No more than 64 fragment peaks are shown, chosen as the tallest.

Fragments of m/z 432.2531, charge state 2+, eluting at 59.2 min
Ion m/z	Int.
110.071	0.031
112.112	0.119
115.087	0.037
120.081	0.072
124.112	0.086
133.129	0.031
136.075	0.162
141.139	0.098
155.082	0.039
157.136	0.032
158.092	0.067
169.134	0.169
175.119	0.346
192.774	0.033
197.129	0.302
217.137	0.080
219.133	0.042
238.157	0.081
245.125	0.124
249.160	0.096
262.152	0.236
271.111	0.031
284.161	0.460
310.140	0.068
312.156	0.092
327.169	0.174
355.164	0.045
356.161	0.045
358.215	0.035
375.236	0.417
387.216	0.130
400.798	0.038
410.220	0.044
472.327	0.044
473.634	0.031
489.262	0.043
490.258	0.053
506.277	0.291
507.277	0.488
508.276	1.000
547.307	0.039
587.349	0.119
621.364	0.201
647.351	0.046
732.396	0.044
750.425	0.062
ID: LLFDLSR (good)
Mods: none
Calculated monoisotopic mass: 862.4913 Da
Error: +0.5 ppm
Intensity explained: 24%
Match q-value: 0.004
Measured neutral mass: 862.492 Da
Fragment matches: [(175.119, "y1+"), (262.152, "y2+"), (375.236, "y3+"), (490.258, "y4+"), (750.425, "y6+"), (489.262, "b4+"), (158.092, "y1-NH3+"), (245.125, "y2-NH3+"), (358.215, "y3-NH3+"), (732.396, "y6-H2O+"), (120.081, "F immonium")]

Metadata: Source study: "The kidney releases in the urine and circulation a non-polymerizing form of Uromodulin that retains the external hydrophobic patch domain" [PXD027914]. Taxonomy: Homo sapiens. Conditions of this sample: material: urine; method: Orbitrap Exploris 480, FAIMS 3 compensation voltages, 180 min gradient. Protease: trypsin. The technique used to fragment the peptides was HCD.